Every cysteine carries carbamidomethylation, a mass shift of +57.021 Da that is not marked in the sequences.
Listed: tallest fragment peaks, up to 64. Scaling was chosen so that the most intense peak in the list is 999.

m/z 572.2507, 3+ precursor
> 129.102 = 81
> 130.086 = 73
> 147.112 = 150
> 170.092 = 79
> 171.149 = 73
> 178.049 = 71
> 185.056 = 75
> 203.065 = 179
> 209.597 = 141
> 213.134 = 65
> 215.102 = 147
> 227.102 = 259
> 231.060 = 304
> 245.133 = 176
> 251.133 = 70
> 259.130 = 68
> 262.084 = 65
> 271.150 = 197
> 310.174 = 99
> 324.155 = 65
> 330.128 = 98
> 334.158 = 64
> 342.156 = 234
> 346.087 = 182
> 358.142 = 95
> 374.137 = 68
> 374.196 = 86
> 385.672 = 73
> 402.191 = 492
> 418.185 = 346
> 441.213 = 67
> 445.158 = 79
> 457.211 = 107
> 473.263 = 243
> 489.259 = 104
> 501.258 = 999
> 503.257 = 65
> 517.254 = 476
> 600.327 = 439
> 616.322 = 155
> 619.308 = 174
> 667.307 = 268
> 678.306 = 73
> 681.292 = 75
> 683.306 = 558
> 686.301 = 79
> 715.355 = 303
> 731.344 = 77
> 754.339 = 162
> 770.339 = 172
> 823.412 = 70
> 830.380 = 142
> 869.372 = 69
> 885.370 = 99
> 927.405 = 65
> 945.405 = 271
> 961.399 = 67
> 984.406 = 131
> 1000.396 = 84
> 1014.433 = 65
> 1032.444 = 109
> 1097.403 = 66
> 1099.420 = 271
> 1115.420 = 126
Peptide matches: {"RNMVVDDDSPEM(ox)YK": 0.99}
Protein match: Nexilin (NEXN, Q0ZGT2); Organism: Homo sapiens; Neutral mass: 1713.730 Da; Stretches of unproven order: R1-N2, P10-E11
Fragment annotation:
> 129.102 = 81 "y(1)-H2O"
> 130.086 = 73 "y(1)-NH3"
> 147.112 = 150 "y(1)"
> 170.092 = 79 "unassigned"
> 171.149 = 73 "unassigned"
> 178.049 = 71 "unassigned"
> 185.056 = 75 "int DS-H2O"
> 203.065 = 179 "int DS"
> 209.597 = 141 "unassigned"
> 213.134 = 65 "unassigned"
> 215.102 = 147 "int VD"
> 227.102 = 259 "int PE"
> 231.060 = 304 "int DD"
> 245.133 = 176 "unassigned"
> 251.133 = 70 "b(4) 2+"
> 259.130 = 68 "unassigned"
> 262.084 = 65 "unassigned"
> 271.150 = 197 "b(2)"
> 310.174 = 99 "y(2)"
> 324.155 = 65 "unassigned"
> 330.128 = 98 "int VDD"
> 334.158 = 64 "unassigned"
> 342.156 = 234 "y(5) 2+"
> 346.087 = 182 "int DDD"
> 358.142 = 95 "unassigned"
> 374.137 = 68 "int PEM(ox)"
> 374.196 = 86 "a(3)"
> 385.672 = 73 "y(6) 2+"
> 402.191 = 492 "b(3)"
> 418.185 = 346 "unassigned"
> 441.213 = 67 "unassigned"
> 445.158 = 79 "int VDDD"
> 457.211 = 107 "y(3)"
> 473.263 = 243 "a(4)"
> 489.259 = 104 "unassigned"
> 501.258 = 999 "b(4)"
> 503.257 = 65 "unassigned"
> 517.254 = 476 "unassigned"
> 600.327 = 439 "b(5)"
> 616.322 = 155 "unassigned"
> 619.308 = 174 "y(5)-CH4SO"
> 667.307 = 268 "unassigned"
> 678.306 = 73 "unassigned"
> 681.292 = 75 "unassigned"
> 683.306 = 558 "y(5)"
> 686.301 = 79 "unassigned"
> 715.355 = 303 "b(6)"
> 731.344 = 77 "unassigned"
> 754.339 = 162 "unassigned"
> 770.339 = 172 "y(6)"
> 823.412 = 70 "unassigned"
> 830.380 = 142 "b(7)"
> 869.372 = 69 "unassigned"
> 885.370 = 99 "y(7)"
> 927.405 = 65 "b(8)-H2O"
> 945.405 = 271 "b(8)"
> 961.399 = 67 "unassigned"
> 984.406 = 131 "unassigned"
> 1000.396 = 84 "y(8)"
> 1014.433 = 65 "b(9)-H2O"
> 1032.444 = 109 "b(9)"
> 1097.403 = 66 "y(9)-H2O"
> 1099.420 = 271 "unassigned"
> 1115.420 = 126 "y(9)"

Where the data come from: The material is from Homo sapiens. The proteins had been digested by trypsin. Precursors were fragmented using HCD.